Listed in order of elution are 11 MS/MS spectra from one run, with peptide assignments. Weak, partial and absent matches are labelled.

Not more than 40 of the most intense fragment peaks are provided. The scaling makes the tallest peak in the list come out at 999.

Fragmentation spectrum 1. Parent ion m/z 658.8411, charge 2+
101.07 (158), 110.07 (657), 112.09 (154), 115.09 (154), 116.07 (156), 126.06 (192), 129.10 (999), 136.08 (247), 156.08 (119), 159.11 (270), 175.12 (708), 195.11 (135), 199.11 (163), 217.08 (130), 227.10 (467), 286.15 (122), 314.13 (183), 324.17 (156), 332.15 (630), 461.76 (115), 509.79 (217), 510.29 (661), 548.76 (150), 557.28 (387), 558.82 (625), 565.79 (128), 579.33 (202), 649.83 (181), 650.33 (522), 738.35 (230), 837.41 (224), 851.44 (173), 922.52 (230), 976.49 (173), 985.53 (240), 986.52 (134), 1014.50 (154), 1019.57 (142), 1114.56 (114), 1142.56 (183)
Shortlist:
- KKEAALQESPES [0.60]
Explained peaks: y3 = 332.15, b9 = 985.53, y2-H2O = 217.08, y3-H2O = 314.13, p-H2O++ = 649.83, p-NH3++ = 650.33, imm(Q) = 101.07

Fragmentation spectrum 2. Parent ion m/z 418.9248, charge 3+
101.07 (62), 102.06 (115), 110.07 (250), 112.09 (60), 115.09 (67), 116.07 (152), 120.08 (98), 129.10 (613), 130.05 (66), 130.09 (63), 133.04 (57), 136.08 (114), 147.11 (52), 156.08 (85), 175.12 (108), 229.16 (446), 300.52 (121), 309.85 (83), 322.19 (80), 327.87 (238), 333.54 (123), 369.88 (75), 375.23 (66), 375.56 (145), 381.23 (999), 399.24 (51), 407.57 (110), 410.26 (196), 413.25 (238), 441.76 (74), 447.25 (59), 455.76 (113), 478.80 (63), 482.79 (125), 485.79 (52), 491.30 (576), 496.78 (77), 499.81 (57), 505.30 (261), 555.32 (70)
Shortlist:
- KRIRGRC(cam)VPL [0.60]
Explained peaks: y2 = 229.16, y8++ = 485.79, y9-NH3++ = 555.32, b7-NH3++ = 455.76, b8-NH3++ = 505.30, p-NH3+++ = 413.25, imm(R-NH3) = 112.09, imm(C(cam)) = 133.04

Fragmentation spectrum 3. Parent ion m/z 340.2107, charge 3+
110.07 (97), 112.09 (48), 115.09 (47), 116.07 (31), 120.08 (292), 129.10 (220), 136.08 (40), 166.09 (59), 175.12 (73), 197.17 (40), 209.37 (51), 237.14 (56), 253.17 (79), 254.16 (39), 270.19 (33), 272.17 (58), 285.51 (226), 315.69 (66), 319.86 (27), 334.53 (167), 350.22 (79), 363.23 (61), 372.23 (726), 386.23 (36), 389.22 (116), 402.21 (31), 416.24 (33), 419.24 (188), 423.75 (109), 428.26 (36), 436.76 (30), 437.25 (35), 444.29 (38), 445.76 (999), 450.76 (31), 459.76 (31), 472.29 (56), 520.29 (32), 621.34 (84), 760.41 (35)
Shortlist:
- KIRTTPRF [0.99]
Explained peaks: y1 = 166.09, y3 = 419.24, y4 = 520.29, y5 = 621.34, y6++ = 389.22, y7++ = 445.76, y3-NH3 = 402.21, y6-NH3 = 760.41, y7-H2O++ = 436.76, y7-NH3++ = 437.25, p-NH3+++ = 334.53, int PR = 254.16, int IR = 270.19, int IRTT = 472.29, imm(R-NH3) = 112.09, imm(F) = 120.08

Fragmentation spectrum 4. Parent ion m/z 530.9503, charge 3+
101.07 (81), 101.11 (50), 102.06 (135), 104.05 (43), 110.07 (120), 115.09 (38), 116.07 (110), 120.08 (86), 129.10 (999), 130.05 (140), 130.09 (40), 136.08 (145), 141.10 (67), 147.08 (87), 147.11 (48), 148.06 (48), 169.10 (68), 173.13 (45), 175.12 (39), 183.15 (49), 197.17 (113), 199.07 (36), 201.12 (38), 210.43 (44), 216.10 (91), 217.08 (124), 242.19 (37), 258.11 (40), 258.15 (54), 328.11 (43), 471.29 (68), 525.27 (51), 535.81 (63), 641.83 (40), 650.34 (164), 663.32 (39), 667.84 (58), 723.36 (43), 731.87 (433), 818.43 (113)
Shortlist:
- KYNDEIRRQIQQ [0.90]
Explained peaks: y1 = 147.08, y7++ = 471.29, y8++ = 535.81, y10++ = 650.34, y11++ = 731.87, y1-NH3 = 130.05, y2-NH3 = 258.11, y10-NH3++ = 641.83, y11-NH3++ = 723.36, a1 = 101.11, p-NH3+++ = 525.27, imm(Q) = 101.07, imm(E) = 102.06, imm(Y) = 136.08

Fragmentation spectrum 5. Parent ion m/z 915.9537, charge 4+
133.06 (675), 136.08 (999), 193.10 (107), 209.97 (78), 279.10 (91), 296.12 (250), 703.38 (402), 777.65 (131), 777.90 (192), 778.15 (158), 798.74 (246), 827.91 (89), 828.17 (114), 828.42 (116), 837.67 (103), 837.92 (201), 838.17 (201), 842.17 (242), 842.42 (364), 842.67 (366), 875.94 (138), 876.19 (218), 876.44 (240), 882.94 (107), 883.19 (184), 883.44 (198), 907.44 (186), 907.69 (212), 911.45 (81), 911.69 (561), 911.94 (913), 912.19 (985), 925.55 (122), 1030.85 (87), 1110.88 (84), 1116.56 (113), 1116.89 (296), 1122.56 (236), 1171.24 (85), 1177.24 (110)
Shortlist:
- KLDRLIADREARENAAGLDNGDGSRIGGADNSGYN [0.60]
Explained peaks: y1 = 133.06, y2 = 296.12, b8 = 925.55, b19+++ = 703.38, b22+++ = 798.74, b33+++ = 1122.56, y2-NH3 = 279.10, p-H2O++++ = 911.45, p-NH3++++ = 911.69, imm(Y) = 136.08, p-NH3++++ isotope = 911.94, p-NH3++++ 2nd isotope = 912.19

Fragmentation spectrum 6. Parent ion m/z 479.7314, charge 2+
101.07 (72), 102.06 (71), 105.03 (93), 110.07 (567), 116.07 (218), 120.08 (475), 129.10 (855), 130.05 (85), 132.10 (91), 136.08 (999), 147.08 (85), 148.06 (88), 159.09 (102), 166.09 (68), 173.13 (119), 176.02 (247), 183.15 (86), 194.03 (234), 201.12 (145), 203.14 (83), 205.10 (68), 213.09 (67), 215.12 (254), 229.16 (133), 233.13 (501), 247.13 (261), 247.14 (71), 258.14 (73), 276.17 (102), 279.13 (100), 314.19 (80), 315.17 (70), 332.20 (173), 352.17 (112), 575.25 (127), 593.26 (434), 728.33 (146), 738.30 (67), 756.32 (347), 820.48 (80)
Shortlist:
- KGEYDYLA [0.75]
Explained peaks: y2 = 203.14, b3 = 315.17, b5 = 593.26, b6 = 756.32, b5-H2O = 575.25, b6-H2O = 738.30, a6 = 728.33, imm(E) = 102.06, imm(Y) = 136.08

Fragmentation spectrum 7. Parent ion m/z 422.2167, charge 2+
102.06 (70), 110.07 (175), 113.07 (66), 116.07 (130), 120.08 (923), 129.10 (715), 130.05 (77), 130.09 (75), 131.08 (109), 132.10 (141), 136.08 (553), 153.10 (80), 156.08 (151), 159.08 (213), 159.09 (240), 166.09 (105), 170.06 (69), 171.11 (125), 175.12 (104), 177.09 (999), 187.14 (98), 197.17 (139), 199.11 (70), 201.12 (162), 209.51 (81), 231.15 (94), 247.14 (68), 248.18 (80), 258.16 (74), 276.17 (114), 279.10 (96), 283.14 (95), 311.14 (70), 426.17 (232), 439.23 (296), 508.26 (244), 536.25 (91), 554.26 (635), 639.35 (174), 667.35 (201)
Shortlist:
- KFYDISA [0.75]
Explained peaks: y2 = 177.09, b2 = 276.17, b3 = 439.23, b4 = 554.26, b5 = 667.35, y2-H2O = 159.08, b2-H2O = 258.16, b4-H2O = 536.25, a2 = 248.18, a5 = 639.35, int IS = 201.12, int YD = 279.10, int FY-CO = 283.14, int FY = 311.14, int FYD = 426.17, imm(F) = 120.08, imm(Y) = 136.08

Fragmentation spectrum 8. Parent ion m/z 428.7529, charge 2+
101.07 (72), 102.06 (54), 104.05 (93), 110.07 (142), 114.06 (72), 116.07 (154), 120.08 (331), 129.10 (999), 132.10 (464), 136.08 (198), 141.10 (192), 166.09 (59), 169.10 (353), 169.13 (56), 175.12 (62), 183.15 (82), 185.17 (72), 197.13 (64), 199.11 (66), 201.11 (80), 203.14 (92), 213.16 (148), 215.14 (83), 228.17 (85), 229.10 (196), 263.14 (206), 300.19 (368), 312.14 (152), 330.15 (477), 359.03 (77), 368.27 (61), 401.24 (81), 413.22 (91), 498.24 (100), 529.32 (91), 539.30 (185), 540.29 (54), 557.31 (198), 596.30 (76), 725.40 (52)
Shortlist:
- KVPMTPAL [0.95]
Explained peaks: y1 = 132.10, y2 = 203.14, y3 = 300.19, y4 = 401.24, b2 = 228.17, b5 = 557.31, b7 = 725.40, b5-H2O = 539.30, b5-NH3 = 540.29, a5 = 529.32, int PMT-H2O = 312.14, int PMT = 330.15, int PMTPA = 498.24, imm(M) = 104.05

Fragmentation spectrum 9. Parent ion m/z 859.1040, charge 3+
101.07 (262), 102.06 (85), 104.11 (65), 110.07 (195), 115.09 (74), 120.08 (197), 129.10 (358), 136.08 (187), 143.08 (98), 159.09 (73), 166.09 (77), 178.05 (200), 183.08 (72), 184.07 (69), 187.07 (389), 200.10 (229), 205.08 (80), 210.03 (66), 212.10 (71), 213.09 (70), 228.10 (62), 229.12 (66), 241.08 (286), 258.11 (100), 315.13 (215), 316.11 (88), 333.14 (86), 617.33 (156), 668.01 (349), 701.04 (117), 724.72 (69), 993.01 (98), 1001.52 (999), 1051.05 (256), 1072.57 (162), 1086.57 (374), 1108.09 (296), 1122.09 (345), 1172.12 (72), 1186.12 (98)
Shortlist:
- (ac)-ANLNLNRHGNEIRSAIADVAAQEG [0.90]
Explained peaks: y2 = 205.08, y3 = 333.14, b2 = 228.10, b18++ = 1001.52, b19++ = 1051.05, b20++ = 1086.57, b21++ = 1122.09, b22++ = 1186.12, y2-H2O = 187.07, y3-H2O = 315.13, y3-NH3 = 316.11, b18-NH3++ = 993.01, a2 = 200.10, int AA-CO = 115.09, int AA = 143.08, int QE = 258.11, imm(Q) = 101.07, imm(E) = 102.06, imm(H) = 110.07

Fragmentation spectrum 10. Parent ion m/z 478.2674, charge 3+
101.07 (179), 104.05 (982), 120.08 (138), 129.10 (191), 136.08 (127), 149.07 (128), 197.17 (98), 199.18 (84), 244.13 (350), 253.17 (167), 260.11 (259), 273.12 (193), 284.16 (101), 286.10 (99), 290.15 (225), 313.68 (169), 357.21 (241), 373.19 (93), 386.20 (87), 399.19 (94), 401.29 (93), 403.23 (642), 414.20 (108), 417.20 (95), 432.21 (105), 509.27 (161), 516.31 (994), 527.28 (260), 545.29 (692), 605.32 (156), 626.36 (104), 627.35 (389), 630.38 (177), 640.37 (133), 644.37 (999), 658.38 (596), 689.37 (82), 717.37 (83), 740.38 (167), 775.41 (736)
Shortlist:
- KSLLEM(ox)AQLIDR [0.90]
Explained peaks: y2 = 290.15, y3 = 403.23, y4 = 516.31, y5 = 644.37, y2-NH3 = 273.12, y3-NH3 = 386.20, y5-H2O = 626.36, y5-NH3 = 627.35, y5-H2O++ = 313.68, imm(Q) = 101.07, imm(M) = 104.05

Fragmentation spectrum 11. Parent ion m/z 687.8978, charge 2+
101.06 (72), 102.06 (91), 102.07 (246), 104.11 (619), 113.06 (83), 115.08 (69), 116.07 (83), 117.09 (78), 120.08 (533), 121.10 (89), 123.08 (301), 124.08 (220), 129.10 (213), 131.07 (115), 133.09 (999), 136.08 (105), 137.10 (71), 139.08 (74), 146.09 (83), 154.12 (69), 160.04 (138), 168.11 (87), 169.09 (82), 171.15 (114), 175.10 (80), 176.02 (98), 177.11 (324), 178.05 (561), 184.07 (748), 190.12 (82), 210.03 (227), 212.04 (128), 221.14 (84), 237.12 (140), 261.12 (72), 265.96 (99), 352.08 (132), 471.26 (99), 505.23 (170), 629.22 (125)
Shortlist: unidentified

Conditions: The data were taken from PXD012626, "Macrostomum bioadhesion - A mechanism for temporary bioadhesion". The sample was taken from Macrostomum lignano. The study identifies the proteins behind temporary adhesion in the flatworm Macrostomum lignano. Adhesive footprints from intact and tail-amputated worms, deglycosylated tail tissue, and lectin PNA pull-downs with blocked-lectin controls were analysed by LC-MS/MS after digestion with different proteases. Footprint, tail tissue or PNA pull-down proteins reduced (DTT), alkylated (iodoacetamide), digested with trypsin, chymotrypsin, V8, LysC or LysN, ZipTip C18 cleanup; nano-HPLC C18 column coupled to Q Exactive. Experimental condition: strain: DV1; material: tail tissue; extract: deglycosylated. Enzyme used for proteolysis: Lys-N. Instrument used: Q Exactive. Fragmentation used: HCD.